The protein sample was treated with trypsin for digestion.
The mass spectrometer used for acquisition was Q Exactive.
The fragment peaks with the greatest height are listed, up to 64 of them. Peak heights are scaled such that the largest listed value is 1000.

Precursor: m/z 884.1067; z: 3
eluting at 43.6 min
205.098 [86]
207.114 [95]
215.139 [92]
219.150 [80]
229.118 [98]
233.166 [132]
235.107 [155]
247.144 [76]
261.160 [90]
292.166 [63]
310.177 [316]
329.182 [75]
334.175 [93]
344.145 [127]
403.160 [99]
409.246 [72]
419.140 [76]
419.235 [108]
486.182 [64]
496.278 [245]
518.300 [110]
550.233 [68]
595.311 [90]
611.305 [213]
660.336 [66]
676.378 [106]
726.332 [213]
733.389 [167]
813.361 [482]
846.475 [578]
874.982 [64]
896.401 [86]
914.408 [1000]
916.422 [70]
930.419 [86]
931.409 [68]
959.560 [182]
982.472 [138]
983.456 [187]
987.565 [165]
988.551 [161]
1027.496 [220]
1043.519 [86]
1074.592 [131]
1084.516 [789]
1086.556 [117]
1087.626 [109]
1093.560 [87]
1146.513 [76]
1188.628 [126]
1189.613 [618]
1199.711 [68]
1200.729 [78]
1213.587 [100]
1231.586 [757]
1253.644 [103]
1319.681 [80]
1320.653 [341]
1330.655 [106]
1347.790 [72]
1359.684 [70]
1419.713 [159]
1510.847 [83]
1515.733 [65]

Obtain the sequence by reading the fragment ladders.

With a charge of 3+, the precursor at m/z 884.1067 amounts to 2649.298 Da as a neutral molecule.

y series, read from the C-terminus, beginning at water plus a proton (19.018):
y2 310.177: +291.159 = perhaps K + Y (order unknown)
y3 409.246: +99.069 = V
y4 496.278: +87.032 = S
y5 611.305: +115.027 = D
y6 726.332: +115.027 = D
y7 813.361: +87.029 = S
y8 914.408: +101.047 = T
y9 1027.496: +113.088 = L/I
y10 1084.516: +57.020 = G
y11 1231.586: +147.070 = F
y12 1330.655: +99.069 = V
MH+ minus the last y ion: 1319.65 = a gap of unknown composition

Stepping through the b ions from the N-terminus, beginning from a proton (1.007):
b ion 518.300: +517.293 = a gap of unknown composition
b ion 733.389: +215.089 = perhaps N + T, or Q + S (order unknown)
b ion 846.475: +113.086 = L/I
b ion 959.560: +113.085 = L/I
b ion 1074.592: +115.032 = D
b ion 1189.613: +115.021 = possibly D
b ion 1320.653: +131.040 = M
b ion 1419.713: +99.060 = V

Combined: <gap 517.293><gap 215.089>LLD<gap 115.021>MVFGLTSDDSV<gap 291.159>. These steps give only the mass of each gap. Read L as L or I.

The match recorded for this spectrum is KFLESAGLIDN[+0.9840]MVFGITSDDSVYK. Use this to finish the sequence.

517.293 Da is KFLE, whose residues add up to 517.290.
215.089 Da is SAG, whose residues add up to 215.091.
115.021 Da is N[+0.9840], whose residues add up to 115.027.
291.159 Da is YK, whose residues add up to 291.158.
Calculated mass 2649.288 Da; observed 2649.298 Da.

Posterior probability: 95%
Peak assignments:
  205.098 internal FG
  215.139 internal IT
  219.150 internal VF-CO
  229.118 internal ID
  233.166 internal FL-CO
  247.144 internal VF
  261.160 internal FL
  292.166 y2-H2O
  310.177 y2
  329.182 internal SAGL
  344.145 internal IDN[+0.9840]
  409.246 y3
  419.140 internal TSDD
  496.278 y4
  518.300 b4
  595.311 b11++
  611.305 y5
  726.332 y6
  733.389 b7
  813.361 y7
  846.475 b8
  896.401 y8-H2O
  914.408 y8
  959.560 b9
  1027.496 y9
  1074.592 b10
  1084.516 y10
  1189.613 b11
  1213.587 y11-H2O
  1231.586 y11
  1320.653 b12
  1330.655 y12
  1419.713 b13